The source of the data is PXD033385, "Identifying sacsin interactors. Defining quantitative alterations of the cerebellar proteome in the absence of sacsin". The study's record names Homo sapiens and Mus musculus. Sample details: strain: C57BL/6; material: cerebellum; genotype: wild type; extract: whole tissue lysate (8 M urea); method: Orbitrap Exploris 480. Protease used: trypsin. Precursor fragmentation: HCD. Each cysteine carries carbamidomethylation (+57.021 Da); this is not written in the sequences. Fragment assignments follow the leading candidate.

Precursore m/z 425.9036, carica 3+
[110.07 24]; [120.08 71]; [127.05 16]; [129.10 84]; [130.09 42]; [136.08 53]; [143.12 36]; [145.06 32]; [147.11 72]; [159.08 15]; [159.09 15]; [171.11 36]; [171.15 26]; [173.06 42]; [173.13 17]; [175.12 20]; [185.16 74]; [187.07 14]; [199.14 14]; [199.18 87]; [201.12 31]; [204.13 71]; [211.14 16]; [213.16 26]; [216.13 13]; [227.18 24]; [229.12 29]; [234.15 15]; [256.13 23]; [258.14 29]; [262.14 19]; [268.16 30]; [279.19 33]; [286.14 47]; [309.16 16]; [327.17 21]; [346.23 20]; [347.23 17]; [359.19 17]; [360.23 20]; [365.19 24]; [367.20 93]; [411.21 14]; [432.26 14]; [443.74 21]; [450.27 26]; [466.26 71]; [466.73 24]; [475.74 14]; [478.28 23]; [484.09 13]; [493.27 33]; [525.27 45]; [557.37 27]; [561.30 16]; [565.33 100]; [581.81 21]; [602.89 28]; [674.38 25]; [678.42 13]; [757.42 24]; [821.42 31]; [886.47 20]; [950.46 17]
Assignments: y(1) +K = 147.11; y(3) +RE = 432.26; y(4) +E = 561.30; y(5) +L = 674.38; y(6) +M(+15.99) = 821.42; y(6)²⁺ = 411.21; y(7) +E = 950.46; y(7)²⁺ = 475.74; y(8)²⁺ +V = 525.27; y(9)²⁺ +I = 581.81; b(2) +LI = 227.18; y(1)-H2O = 129.10; y(1)-NH3 = 130.09; y(2)-H2O = 258.14; y(6)-CH4SO = 757.42; y(7)-CH4SO = 886.47; y(7)-CH4SO²⁺ = 443.74; y(7)-H2O²⁺ = 466.73; y(8)-CH4SO²⁺ = 493.27; a(2) = 199.18
Leading candidate: LIVEM(+15.99)LEREK (secure)
Modified residues: oxidation on M5
Monoisotopic mass: 1274.6904 Da
Error: -1.1 ppm
Share of listed intensity explained: 32%
Backbone bonds with an ion: 8 of 9
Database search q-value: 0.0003
Protein: Microtubule-actin cross-linking factor 1, isoforms 1/2/3/4 (Macf1, Q9QXZ0)
Taxon: Mus musculus